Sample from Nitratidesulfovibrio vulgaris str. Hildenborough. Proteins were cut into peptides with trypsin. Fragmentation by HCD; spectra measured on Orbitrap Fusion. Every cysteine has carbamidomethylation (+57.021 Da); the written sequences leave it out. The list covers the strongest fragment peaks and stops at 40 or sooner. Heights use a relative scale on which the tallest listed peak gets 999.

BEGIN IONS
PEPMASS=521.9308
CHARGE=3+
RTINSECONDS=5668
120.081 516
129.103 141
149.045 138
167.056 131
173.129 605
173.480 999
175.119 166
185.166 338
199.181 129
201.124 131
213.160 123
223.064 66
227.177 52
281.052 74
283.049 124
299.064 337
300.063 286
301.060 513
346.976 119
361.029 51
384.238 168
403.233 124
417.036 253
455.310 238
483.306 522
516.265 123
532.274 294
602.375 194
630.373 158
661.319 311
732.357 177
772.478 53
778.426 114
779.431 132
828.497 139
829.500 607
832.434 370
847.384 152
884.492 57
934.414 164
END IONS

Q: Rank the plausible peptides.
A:
  RLNVFSDAEELDR | 99%

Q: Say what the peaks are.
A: 120.081 is imm(F) | 175.119 is y1 | 384.238 is b3 | 403.233 is y3 | 455.310 is a4 | 483.306 is b4 | 532.274 is y4 | 602.375 is a5 | 630.373 is b5 | 661.319 is y5 | 732.357 is y6 | 832.434 is b7 | 847.384 is y7 | 934.414 is y8

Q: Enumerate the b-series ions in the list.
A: b3, b4, b5 and b7.

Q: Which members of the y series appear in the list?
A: y1, y3, y4, y5, y6, y7 and y8.

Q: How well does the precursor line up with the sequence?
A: The error is +1.1 ppm, given a calculated m/z of 521.9302.

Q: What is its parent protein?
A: Iron-sulfur cluster-binding protein (DVU_1782, Q72B56), residues 37 to 49.